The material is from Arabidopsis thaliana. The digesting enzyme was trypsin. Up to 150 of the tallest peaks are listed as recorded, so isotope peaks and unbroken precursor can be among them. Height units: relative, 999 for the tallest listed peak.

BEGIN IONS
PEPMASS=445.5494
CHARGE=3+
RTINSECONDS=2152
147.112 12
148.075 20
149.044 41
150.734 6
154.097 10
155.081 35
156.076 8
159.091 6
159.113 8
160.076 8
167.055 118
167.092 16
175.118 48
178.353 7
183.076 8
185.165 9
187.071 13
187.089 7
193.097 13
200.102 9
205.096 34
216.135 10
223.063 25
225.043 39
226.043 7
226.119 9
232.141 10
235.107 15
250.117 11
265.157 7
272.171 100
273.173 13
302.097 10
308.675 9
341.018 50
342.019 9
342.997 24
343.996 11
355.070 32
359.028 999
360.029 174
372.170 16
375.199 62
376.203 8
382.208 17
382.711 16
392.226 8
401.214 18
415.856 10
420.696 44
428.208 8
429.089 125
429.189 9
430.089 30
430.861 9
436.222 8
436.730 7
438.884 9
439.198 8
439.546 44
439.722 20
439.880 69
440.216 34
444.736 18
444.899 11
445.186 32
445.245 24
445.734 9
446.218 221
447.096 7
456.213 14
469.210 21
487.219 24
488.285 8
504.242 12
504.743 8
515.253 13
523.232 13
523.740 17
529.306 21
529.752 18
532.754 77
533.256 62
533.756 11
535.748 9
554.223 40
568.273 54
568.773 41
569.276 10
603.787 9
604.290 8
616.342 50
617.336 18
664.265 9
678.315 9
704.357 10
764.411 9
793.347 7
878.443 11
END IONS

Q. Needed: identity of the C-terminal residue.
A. Arginine [R].

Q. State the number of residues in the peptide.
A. The peptide has 12 residues.

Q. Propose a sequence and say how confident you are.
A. QAAGEDFSKEPR 99%

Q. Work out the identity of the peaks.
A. {"175.118": "y1", "183.076": "b2-NH3", "200.102": "b2", "265.157": "y4++", "272.171": "y2", "273.173": "y2 isotope", "302.097": "int GED", "308.675": "y5++", "382.208": "y6++", "382.711": "y6++ isotope", "401.214": "y3", "439.546": "precursor-H2O+++", "439.722": "y7++", "439.880": "precursor-H2O+++ isotope", "440.216": "precursor-H2O+++ 2nd isotope", "504.242": "y8++", "504.743": "y8++ isotope", "523.232": "b10-H2O++", "529.306": "y4", "532.754": "y9++", "533.256": "y9++ isotope", "533.756": "y9++ 2nd isotope", "554.223": "b6-H2O", "568.273": "y10++", "568.773": "y10++ isotope", "569.276": "y10++ 2nd isotope", "603.787": "y11++", "604.290": "y11++ isotope", "616.342": "y5", "878.443": "y7"}